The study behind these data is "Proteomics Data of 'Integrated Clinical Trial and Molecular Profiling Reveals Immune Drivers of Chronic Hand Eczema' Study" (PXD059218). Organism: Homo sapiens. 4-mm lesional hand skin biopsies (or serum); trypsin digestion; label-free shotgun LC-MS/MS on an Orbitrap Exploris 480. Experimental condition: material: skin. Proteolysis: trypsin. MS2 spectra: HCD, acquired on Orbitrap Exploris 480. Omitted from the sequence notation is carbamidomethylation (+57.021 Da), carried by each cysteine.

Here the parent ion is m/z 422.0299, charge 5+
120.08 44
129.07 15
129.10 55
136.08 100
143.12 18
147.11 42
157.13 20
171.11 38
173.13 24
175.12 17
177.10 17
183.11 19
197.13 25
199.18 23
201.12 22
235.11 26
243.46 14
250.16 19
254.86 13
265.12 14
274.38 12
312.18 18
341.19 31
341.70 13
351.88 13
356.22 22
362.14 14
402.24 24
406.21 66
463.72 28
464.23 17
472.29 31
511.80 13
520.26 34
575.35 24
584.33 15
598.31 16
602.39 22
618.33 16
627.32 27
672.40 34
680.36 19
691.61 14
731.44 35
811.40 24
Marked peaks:
y1: 175.12
y2: 312.18
y6: 811.40
y6^2+: 406.21
y7^2+: 463.72
y8^2+: 520.26
y10^2+: 598.31
y17^3+: 627.32
b3: 356.22
a2: 199.18
Ranking:
1. LLEVQVATGGVIDPQHHHR (prob. 90%)
Molecular formula: C92H148N30O27
Share of listed intensity explained: 24%
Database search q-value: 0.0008
Source protein: Epiplakin (EPPK1, P58107)
Residues: 2006-2024
Neutral mass: 2105.113 Da